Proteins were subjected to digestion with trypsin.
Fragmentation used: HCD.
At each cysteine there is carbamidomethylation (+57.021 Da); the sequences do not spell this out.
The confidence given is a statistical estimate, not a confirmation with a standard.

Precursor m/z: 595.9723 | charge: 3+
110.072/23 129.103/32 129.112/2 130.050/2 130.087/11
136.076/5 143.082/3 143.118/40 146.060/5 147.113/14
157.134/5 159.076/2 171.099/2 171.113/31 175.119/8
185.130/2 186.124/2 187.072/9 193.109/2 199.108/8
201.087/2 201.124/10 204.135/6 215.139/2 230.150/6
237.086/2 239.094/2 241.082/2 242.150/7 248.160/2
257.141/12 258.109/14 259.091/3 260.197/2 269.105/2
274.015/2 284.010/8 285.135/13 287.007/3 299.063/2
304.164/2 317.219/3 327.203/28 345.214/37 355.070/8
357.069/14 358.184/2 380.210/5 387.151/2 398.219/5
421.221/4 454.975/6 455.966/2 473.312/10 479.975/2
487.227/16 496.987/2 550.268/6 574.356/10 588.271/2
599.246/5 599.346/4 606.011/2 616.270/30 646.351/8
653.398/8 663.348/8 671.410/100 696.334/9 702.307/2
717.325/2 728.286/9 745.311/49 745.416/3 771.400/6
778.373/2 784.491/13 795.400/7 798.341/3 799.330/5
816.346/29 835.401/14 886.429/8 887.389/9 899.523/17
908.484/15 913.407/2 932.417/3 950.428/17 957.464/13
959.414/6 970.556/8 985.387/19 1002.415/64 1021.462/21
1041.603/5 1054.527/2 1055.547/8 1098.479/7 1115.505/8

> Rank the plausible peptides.
[+43.0058]-RSAEEEAADLPTKPTK
How sure: firm, 99%

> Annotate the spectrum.
y1	147.113
y2	248.160
y3	345.214
y4	473.312
y5	574.356
y6	671.410
y7	784.491
y8	899.523
y9	970.556
y10	1041.603
b3	358.184
b4	487.227
b5	616.270
b6	745.311
b7	816.346
b8	887.389
b9	1002.415
b10	1115.505
y1-H2O	129.103
y1-NH3	130.087
y2-H2O	230.150
y3-H2O	327.203
y6-H2O	653.398
b5-NH3	599.246
b6-NH3	728.286
b7-H2O	798.341
b7-NH3	799.330
b9-NH3	985.387
b10-NH3	1098.479
a5	588.271
AA internal	143.082
SA internal	159.076
PT-CO internal	171.113
AD internal	187.072
PT internal	199.108
AE internal	201.087
EE-H2O internal	241.082
AAD internal	258.109
EE internal	259.091
EAAD internal	387.151

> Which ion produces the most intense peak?
The peak at m/z 671.410 belongs to y6, i.e. the last 6 residues (PTKPTK), charge 1+.

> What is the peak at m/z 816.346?
Peak at m/z 816.346, assigned b7: the first 7 residues (RSAEEEA), charge 1+.

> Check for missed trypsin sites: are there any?
No cut occurred after R1, so the count is 1.